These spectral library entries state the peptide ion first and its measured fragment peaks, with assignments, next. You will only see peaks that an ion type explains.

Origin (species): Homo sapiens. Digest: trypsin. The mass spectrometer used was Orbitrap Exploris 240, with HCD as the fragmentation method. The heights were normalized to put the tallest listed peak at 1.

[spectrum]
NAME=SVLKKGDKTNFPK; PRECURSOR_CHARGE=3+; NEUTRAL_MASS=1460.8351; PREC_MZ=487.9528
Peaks
120.081	0.09 (Imm-F)
129.102	1.00 (y1-H2O)
130.086	0.16 (y1-NH3)
147.113	0.25 (y1)
159.113	0.96 (a2)
169.097	0.08 (b2-H2O)
187.107	0.23 (b2)
226.156	0.06 (y2-H2O)
244.166	0.22 (y2)
505.271	0.05 (y4)
517.783	0.18 (y9++)
581.830	0.07 (y10++)
606.317	0.06 (y5)
629.369	0.07 (y11-H2O++)
638.376	0.30 (y11++)
906.459	0.09 (y8)
1034.558	0.11 (y9)
Certainty: almost certain

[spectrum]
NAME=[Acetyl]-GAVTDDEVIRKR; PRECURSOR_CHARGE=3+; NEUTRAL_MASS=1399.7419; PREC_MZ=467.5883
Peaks
112.087	0.02 (Imm-R-NH3)
143.118	0.12 (AV-CO internal)
157.109	0.02 (y1-H2O)
171.076	0.12 (b2)
171.113	0.02 (AV internal)
173.128	0.06 (VT-CO internal)
175.119	0.26 (y1)
189.087	0.03 (TD-CO internal)
201.123	0.04 (VT internal)
217.082	0.05 (TD internal)
242.150	0.13 (a3)
245.077	0.03 (DE internal)
270.145	0.05 (b3)
303.214	0.03 (y2)
327.726	0.02 (y5-NH3++)
332.110	0.04 (TDD internal)
336.238	0.07 (y5++)
400.758	0.24 (y6++)
442.288	0.04 (y3-NH3)
449.760	0.04 (y7-NH3++)
458.272	0.33 (y7++)
461.155	0.02 (TDDE internal)
507.273	0.05 (y8-NH3++)
515.786	0.21 (y8++)
555.372	0.05 (y4-NH3)
557.303	0.06 (y9-H2O++)
557.798	0.10 (y9-NH3++)
566.309	1.00 (y9++)
606.845	0.04 (y10-H2O++)
615.845	0.18 (y10++)
654.446	0.02 (y5-NH3)
Certainty: almost certain

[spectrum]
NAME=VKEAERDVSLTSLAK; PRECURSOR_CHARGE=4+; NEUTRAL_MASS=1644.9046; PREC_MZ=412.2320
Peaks
102.055	0.09 (Imm-E)
129.102	1.00 (y1-H2O)
130.086	0.17 (y1-NH3)
147.112	0.38 (y1)
200.139	0.07 (y2-H2O)
201.123	0.11 (y2-NH3)
218.149	0.33 (y2)
228.170	0.06 (b2)
251.151	0.05 (y5-H2O++)
331.233	0.12 (y3)
414.715	0.08 (b7++)
418.264	0.27 (y4)
464.247	0.07 (b8++)
507.762	0.08 (b9++)
519.309	0.16 (y5)
828.413	0.05 (b7)
Certainty: almost certain

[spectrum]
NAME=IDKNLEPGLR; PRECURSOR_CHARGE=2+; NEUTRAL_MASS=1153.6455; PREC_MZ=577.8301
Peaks
155.081	0.04 (PG internal)
175.119	0.19 (y1)
201.124	0.11 (a2)
228.135	0.04 (NL internal)
229.117	0.05 (b2)
244.128	0.20 (DK internal)
339.202	0.04 (b3-H2O)
345.222	0.04 (y3)
356.228	0.04 (KNL internal)
357.176	0.03 (NLE internal)
357.216	0.05 (b3)
358.171	0.03 (DKN internal)
425.249	0.16 (y4-NH3)
442.277	1.00 (y4)
453.243	0.05 (b4-H2O)
454.230	0.07 (b4-NH3)
455.260	0.07 (y8-NH3++)
463.774	0.25 (y8++)
471.255	0.15 (b4)
512.775	0.07 (y9-NH3++)
521.288	0.14 (y9++)
553.307	0.05 (y5-H2O)
569.320	0.06 (precursor-NH3++)
571.324	0.35 (y5)
584.340	0.05 (b5)
684.402	0.55 (y6)
781.421	0.09 (y7-NH3)
798.445	0.81 (y7)
926.547	0.11 (y8)
1024.539	0.03 (y9-NH3)
1041.560	0.07 (y9)
Certainty: almost certain